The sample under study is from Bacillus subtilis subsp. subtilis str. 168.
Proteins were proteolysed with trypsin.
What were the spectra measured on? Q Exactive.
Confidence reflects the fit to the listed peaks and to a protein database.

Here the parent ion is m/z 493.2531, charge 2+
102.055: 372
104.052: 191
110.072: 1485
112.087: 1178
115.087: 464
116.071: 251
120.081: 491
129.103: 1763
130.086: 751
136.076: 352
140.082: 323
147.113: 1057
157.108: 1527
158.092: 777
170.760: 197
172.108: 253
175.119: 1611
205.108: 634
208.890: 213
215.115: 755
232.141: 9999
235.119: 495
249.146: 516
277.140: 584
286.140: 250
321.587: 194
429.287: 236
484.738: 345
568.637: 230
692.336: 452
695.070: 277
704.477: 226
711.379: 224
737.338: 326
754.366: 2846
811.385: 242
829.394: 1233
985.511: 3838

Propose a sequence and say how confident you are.
- RHTIMN(deam)GR (firm)

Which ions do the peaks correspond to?
104.052 (imm(M)); 110.072 (imm(H)); 112.087 (imm(R-NH3)); 157.108 (y1-H2O); 158.092 (y1-NH3); 175.119 (y1); 215.115 (y2-NH3); 232.141 (y2); 277.140 (b2-NH3); 484.738 (p-NH3²⁺); 692.336 (y6); 737.338 (b6-NH3); 754.366 (b6); 811.385 (b7); 829.394 (y7)

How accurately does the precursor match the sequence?
The calculated value is m/z 493.2534, and the resulting error is -0.7 ppm.